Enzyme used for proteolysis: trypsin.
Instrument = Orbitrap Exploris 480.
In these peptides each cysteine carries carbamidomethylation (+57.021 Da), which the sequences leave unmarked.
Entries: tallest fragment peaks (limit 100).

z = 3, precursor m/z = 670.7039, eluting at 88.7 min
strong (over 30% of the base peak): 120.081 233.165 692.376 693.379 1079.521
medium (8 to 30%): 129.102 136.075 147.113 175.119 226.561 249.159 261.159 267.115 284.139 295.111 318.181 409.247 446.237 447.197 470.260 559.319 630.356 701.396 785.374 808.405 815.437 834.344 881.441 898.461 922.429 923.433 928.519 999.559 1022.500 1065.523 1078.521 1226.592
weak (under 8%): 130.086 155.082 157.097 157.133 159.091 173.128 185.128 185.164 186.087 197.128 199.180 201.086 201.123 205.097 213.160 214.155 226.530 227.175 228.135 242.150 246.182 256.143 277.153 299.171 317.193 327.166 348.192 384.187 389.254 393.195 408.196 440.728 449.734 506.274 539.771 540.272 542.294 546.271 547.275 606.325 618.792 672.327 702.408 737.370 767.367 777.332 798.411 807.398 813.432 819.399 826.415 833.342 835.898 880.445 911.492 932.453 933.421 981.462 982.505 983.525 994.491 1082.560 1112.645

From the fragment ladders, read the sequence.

Charge 3+ and m/z 670.7039 put the neutral mass of the precursor at 2009.090 Da.

Series: y; read from: C-terminus; start: water plus a proton (19.018):
y1 175.119: +156.101 = R
y3 317.193: +142.074 = a gap consistent with A + A
y4 446.237: +129.044 = E
y5 559.319: +113.082 = L/I
y6 630.356: +71.037 = A
y7 701.396: +71.040 = A
y8 815.437: +114.041 = N
y9 928.519: +113.082 = L/I
y10 999.559: +71.040 = A
y11 1112.645: +113.086 = L/I
Gap between the last y ion and the whole peptide (MH+): 897.45 = an unread stretch

Starting from a proton (1.007), the b series reads from the N-terminus:
b2 242.150: +241.143 = a gap that may be L/I + Q (this step gives no order)
b 785.374: +543.224 = an unread stretch
b 898.461: +113.087 = L/I

These steps get as far as [241.143][543.224]LLALNAALE[142.074]R, leaving the gaps open. Any L could be I.

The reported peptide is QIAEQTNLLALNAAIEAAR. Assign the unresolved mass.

The gap of 241.143 is QI, calculated 241.143.
The gap of 543.224 is AEQTN, calculated 543.229.
The gap of 142.074 is AA, calculated 142.074.
Its calculated mass is 2009.091 Da, and the precursor gives 2009.090.

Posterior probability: 0.99
Annotated peaks:
- y1, 175.12
- a2, 214.16
- b2, 242.15
- y3, 317.19
- y4, 446.24
- y5-NH3, 542.29
- y5, 559.32
- y6, 630.36
- y7, 701.40
- b7-H2O, 767.37
- b7, 785.37
- y8-NH3, 798.41
- y8, 815.44
- b8-H2O, 880.45
- b8-NH3, 881.44
- b8, 898.46
- y9-NH3, 911.49
- y9, 928.52
- y10, 999.56
- y11, 1112.65
Likely co-fragmented peptide: LFGVDDPWYVK (2+), giving y1 147.11, y2 246.18, b2 261.16, b3 318.18, y3 409.25, y5 692.38, y6 807.40, y7 922.43, y9 1078.52